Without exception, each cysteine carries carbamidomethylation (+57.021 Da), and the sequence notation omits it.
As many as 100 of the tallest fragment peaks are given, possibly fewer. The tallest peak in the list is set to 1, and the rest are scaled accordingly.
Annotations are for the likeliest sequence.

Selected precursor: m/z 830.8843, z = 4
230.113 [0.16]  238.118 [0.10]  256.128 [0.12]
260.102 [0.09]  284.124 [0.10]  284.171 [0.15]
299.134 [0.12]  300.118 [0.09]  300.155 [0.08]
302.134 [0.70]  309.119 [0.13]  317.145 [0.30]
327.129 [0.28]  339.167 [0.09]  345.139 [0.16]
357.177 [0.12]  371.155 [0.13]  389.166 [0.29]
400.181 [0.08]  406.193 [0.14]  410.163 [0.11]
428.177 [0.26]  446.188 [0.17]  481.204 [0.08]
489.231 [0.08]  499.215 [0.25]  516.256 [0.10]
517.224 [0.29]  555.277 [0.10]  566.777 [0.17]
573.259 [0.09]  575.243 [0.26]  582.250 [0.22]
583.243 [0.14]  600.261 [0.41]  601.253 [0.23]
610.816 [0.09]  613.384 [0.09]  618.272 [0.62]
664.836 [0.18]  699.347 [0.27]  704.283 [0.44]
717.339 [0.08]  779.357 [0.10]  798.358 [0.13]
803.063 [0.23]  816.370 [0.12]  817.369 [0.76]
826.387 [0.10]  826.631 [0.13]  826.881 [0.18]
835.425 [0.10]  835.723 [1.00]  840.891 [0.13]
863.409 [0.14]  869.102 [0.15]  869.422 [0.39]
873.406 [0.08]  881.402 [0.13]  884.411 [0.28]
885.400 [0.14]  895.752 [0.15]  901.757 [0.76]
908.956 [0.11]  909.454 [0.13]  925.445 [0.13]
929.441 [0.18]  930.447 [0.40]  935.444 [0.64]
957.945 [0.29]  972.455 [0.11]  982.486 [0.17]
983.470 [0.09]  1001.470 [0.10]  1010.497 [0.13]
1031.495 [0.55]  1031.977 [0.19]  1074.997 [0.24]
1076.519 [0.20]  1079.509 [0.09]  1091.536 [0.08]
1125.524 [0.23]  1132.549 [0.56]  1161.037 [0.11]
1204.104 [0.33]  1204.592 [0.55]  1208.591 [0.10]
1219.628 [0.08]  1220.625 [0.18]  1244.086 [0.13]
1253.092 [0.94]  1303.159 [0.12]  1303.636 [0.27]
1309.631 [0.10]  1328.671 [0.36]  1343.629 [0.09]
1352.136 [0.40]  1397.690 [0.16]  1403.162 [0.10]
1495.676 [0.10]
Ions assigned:
284.171  y2 +HK
575.243  y4 +CM
704.283  y5 +E
817.369  y6 +L
930.447  y7 +L
1031.495  y8 +T
516.256  y8^2
1132.549  y9 +T
566.777  y9^2
1328.671  y11 +PV
664.836  y11^2
1495.676  y12 +S(ph)
840.891  y14^2 +GK
884.411  y15^2 +S
957.945  y16^2 +F
1074.997  y18^2 +SF
1125.524  y19^2 +T
1161.037  y20^2 +A
1253.092  y22^2 +PS
835.723  y22^3
1352.136  y24^2 +PT
901.757  y24^3
935.444  y25^3 +T
302.134  b3 +TAE
389.166  b4 +S
517.224  b5 +Q
618.272  b6 +T
816.370  b8 +PT
400.181  y6-H2O^2
1397.690  y12-H3PO4
699.347  y12-H3PO4^2
835.425  y15-H3PO4^2
908.956  y16-H3PO4^2
982.486  y17-H3PO4^2
1076.519  y19-H3PO4^2
1204.104  y22-H3PO4^2
1343.629  y24-NH3^2
284.124  b3-H2O
371.155  b4-H2O
499.215  b5-H2O
600.261  b6-H2O
798.358  b8-H2O
489.231  a5
826.387  precursor-H2O^4
826.631  precursor-NH3^4
230.113  internal QT
238.118  internal PSA-H2O
256.128  internal PSA
299.134  internal SQT-H2O
300.155  internal TPT
317.145  internal SQT
327.129  internal ESQ-H2O
345.139  internal ESQ
357.177  internal TPSA
446.188  internal ESQT
555.277  internal PTPSAT
826.881  precursor-NH3^4 13C
909.454  y16-H3PO4^2 13C
Assignment: TAESQTPTPSATSFFSGKS(ph)PVTTLLECMHK, 99%
Molecular formula: C140H223N36O51PS2 | Theoretical neutral mass: 3319.5142 Da | Error: -1.8 ppm | Intensity explained: 72% | Backbone bonds with an ion: 20 of 29 | Taxon: Homo sapiens | Measured neutral mass: 3319.508 Da | Order not shown by the fragments: T1-E3, P7-T8, P9-S10, S13-F14, G17-K18, P20-V21, C27-M28, H29-K30

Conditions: Organism of origin: Homo sapiens. Conditions of this sample: strain: HEK-293T; material: cells. The enzyme used for digestion was trypsin. Recorded with HCD fragmentation (instrument: Q Exactive).